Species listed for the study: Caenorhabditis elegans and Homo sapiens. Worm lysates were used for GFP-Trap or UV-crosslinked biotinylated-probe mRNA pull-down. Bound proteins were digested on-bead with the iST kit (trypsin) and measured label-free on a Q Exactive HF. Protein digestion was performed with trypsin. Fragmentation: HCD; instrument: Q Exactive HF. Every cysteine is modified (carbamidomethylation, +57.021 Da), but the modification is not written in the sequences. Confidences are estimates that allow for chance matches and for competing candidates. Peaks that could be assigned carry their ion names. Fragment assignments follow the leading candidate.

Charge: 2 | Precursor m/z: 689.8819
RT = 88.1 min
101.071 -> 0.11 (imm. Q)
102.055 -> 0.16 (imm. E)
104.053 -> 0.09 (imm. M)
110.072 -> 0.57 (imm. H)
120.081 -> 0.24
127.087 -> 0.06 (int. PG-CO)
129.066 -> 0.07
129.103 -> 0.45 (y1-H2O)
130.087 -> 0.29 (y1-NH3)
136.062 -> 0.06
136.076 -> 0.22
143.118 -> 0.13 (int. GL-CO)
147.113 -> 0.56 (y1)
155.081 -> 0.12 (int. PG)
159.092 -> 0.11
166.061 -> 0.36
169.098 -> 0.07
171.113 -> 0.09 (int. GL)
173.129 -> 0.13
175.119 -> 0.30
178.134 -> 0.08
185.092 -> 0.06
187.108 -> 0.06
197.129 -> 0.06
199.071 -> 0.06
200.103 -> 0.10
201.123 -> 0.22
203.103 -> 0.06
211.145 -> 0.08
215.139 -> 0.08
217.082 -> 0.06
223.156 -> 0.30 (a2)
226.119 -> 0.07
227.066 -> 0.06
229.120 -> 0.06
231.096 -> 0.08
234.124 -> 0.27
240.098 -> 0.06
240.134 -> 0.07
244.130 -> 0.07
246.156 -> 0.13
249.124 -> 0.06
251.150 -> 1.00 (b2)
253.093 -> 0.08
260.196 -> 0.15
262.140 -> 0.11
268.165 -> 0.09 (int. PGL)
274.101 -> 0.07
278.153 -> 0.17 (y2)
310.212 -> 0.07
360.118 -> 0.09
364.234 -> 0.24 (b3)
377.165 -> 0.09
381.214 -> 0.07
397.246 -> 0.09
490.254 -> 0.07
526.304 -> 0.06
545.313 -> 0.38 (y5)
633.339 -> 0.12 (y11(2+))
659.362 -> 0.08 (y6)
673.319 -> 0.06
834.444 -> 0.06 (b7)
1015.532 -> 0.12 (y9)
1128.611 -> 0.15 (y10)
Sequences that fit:
#1 LHLEQVNPGLMK (high)
PTMs: none | Molecular formula: C61H103N17O17S | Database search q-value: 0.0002 | From protein: glutamate synthase (NADH) (CELE_W07E11.1, K8F7V7) | Position in protein: 474-485 | Organism: Caenorhabditis elegans | Precursor neutral mass: 1377.749 Da | Stretches of unproven order: E4-V6, P8-L10